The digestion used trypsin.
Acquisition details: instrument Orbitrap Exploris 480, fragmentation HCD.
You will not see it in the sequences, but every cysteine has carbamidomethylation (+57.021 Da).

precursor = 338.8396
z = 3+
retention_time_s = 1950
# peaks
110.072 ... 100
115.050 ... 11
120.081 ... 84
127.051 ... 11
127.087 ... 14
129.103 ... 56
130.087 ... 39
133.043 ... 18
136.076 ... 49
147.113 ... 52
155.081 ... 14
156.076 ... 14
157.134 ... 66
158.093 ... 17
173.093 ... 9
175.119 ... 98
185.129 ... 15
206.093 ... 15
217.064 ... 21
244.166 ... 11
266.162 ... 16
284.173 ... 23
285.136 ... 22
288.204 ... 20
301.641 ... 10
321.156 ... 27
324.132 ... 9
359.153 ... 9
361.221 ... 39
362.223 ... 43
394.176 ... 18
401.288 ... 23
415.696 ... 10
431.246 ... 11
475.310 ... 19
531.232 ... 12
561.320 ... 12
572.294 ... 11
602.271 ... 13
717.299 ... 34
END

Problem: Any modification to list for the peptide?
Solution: No modification to report.

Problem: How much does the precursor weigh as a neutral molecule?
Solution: It is 1013.497 Da, since (m/z − 1.00728) × 3 gives that value.

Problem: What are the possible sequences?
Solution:
- LALDAHSCK [99%]

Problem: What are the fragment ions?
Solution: 147.113 (y1), 394.176 (y3), 531.232 (y4), 602.271 (y5), 301.641 (y5++), 717.299 (y6), 359.153 (y6++), 415.696 (y7++), 185.129 (b2), 129.103 (y1-H2O), 130.087 (y1-NH3), 157.134 (a2), 324.132 (int. DAH), 110.072 (H immonium), 133.043 (C(cam) immonium)

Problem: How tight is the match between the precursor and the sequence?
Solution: The theoretical m/z is 338.8394, which gives an error of +0.5 ppm.